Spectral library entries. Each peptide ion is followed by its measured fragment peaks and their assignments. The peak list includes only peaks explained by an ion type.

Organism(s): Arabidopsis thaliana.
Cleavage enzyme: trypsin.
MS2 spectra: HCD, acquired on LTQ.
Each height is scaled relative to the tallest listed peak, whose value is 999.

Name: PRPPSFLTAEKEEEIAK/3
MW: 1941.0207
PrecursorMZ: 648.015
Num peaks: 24
120.08 466 immonium F
129.10 999 y1-H2O
130.09 400 y1-NH3
147.11 506 y1
200.14 214 y2-H2O
201.12 134 y2-NH3
218.15 234 y2
254.16 259 b2
398.23 119 b7²⁺
439.75 88 b8-H2O²⁺
535.29 119 b5
642.01 102 precursor-H2O³⁺
642.34 132 precursor-NH3³⁺
682.36 229 b6
718.36 192 y6
741.88 89 b13²⁺
795.44 145 b7
806.40 257 b14²⁺
844.93 151 y15²⁺
846.44 143 y7
975.48 110 y8
1046.52 171 y9
1096.57 159 b10
1147.56 132 y10
Estimated probability: 0.99

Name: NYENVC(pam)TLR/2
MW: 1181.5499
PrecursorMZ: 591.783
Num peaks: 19
136.08 999 immonium Y
158.09 55 y1-NH3
175.12 363 y1
244.09 43 int EN
250.12 855 a2
261.09 96 b2-NH3
265.12 62 int YE-CO
278.11 207 b2
288.20 112 y2
293.11 58 int YE
389.25 101 y3
407.15 128 b3
546.27 44 y4-NH3
563.30 474 y4
662.36 216 y5
776.40 581 y6
887.43 99 y7-H2O
888.42 106 y7-NH3
905.45 843 y7
Estimated probability: 0.90

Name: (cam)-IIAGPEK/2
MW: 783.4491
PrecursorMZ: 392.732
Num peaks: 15
129.10 481 y1-H2O
130.09 200 y1-NH3
143.12 999 a1
147.11 331 y1
171.11 70 b1
242.15 39 int IAG
256.20 237 a2
284.12 48 int GPE
284.20 73 b2
355.16 44 int AGPE
373.21 147 y3
430.23 176 y4
501.26 402 y5
614.35 216 y6
638.35 48 b6
Estimated probability: 0.85

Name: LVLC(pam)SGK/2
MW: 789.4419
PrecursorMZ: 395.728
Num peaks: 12
129.10 872 y1-H2O
130.09 258 y1-NH3
147.11 333 y1
185.16 999 a2
186.12 79 y2-H2O
204.13 165 y2
213.16 232 b2
291.16 360 y3
319.10 64 int C(pam)SG
465.21 318 y4
578.30 753 y5
677.36 239 y6
Estimated probability: 0.90